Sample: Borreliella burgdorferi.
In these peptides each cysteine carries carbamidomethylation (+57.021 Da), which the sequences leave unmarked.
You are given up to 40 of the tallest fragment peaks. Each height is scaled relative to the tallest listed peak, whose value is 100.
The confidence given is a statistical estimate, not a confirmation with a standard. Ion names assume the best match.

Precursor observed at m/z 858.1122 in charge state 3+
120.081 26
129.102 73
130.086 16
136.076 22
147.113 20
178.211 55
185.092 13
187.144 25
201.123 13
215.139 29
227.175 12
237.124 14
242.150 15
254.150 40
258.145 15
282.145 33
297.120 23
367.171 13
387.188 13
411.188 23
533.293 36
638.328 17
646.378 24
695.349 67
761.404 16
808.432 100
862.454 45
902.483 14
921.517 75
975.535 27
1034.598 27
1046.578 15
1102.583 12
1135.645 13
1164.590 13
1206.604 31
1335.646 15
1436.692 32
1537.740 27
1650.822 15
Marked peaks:
147.113,y(1)
533.293,y(4)
646.378,y(5)
761.404,y(6)
862.454,y(7)
975.535,y(8)
1046.578,y(9)
1206.604,y(10)
1335.646,y(11)
1436.692,y(12)
1537.740,y(13)
1650.822,y(14)
297.120,b(3)
129.102,y(1)-H2O
130.086,y(1)-NH3
258.145,y(2)-H2O
387.188,y(3)-H2O
242.150,internal IAG
Top hit: [-17.0265]-QNAASIAGLLLTTECAITDIKEEK (prob. 99%)
Mods: cyclisation to pyroglutamate on the N-terminus
Error: +1.8 ppm
Explained intensity: 41%
Bonds covered: 13 of 23